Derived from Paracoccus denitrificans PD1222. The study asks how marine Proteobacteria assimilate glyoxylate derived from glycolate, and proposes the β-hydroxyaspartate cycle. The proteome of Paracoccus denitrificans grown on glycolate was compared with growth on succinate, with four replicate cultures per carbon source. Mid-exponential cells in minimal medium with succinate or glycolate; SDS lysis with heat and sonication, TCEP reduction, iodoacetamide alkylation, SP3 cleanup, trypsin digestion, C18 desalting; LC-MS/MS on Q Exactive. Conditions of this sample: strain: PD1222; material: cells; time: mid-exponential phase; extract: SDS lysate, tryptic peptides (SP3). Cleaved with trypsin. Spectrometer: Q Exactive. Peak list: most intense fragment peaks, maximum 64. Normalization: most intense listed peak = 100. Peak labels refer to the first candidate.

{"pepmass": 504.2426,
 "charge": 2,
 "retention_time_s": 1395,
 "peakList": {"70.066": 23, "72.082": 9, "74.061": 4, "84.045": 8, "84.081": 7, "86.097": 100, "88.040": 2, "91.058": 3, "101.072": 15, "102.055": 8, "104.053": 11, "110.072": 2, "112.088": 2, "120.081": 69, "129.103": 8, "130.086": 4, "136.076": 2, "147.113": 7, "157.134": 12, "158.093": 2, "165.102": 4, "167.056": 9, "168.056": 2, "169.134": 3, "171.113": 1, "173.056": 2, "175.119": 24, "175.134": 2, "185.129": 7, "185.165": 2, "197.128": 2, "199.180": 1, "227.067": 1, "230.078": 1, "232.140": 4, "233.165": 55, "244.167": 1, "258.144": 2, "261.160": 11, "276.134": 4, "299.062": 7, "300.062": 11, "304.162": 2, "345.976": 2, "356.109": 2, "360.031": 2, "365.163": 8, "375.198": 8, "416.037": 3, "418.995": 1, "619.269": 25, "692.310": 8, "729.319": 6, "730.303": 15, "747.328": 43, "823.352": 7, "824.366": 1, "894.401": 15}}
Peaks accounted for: 86.097: immonium L/I | 120.081: immonium F | 233.165: a(2) | 747.328: y(6) | 619.269: y(5) | 175.119: y(1) | 730.303: y(6)-NH3 | 101.072: immonium Q | 894.401: y(7) | 261.160: b(2) | 375.198: y(3) | 365.163: y(6)-H2O(2+) | 102.055: immonium E | 84.045: immonium E-H2O | 729.319: y(6)-H2O | 276.134: int. FQ | 112.088: immonium R-NH3 | 88.040: immonium D | 304.162: y(2) | 158.093: y(1)-NH3
Peptide: LFQDEAER
Probability: 0.99
Other contenders: none
Chemical formula: C43H66N12O16; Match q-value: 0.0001; From protein: Transcriptional regulator, GntR family (Pden_4995, A1BC11); Protein positions: 194-201; Organism: Paracoccus denitrificans; Observed mass: 1006.471 Da